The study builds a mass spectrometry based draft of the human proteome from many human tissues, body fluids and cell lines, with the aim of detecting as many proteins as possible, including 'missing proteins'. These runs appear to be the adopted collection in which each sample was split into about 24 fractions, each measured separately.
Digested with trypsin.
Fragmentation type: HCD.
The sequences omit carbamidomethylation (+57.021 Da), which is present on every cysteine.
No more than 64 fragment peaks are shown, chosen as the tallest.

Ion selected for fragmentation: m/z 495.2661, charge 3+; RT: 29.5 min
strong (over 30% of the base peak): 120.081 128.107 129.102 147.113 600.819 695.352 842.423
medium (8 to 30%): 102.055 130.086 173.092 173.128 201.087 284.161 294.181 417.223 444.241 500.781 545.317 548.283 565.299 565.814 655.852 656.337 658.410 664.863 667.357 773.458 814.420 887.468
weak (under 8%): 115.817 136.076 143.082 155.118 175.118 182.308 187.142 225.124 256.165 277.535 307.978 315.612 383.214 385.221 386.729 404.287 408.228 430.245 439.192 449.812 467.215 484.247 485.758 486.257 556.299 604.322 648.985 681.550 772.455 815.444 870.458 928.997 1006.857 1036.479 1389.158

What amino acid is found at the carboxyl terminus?
R, that is, arginine.

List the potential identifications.
(ac)-LQAEIDNIKNQR [0.99]

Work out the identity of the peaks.
y1 175.118
y3 417.223
y4 545.317
y5 658.410
y6 772.455
y6++ 386.729
y7 887.468
y7++ 444.241
y8++ 500.781
y9++ 565.299
y10++ 600.819
b2 284.161
b4 484.247
y7-NH3 870.458
y9-H2O++ 556.299
y11-H2O++ 655.852
y11-NH3++ 656.337
b4-NH3 467.215
a1 128.107
a2 256.165
E immonium 102.055

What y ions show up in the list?
y1, y3, y4, y5, y6, y7, y8, y9 and y10.

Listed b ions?
b2 and b4.

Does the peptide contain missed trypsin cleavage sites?
1; cleavage was missed after K9.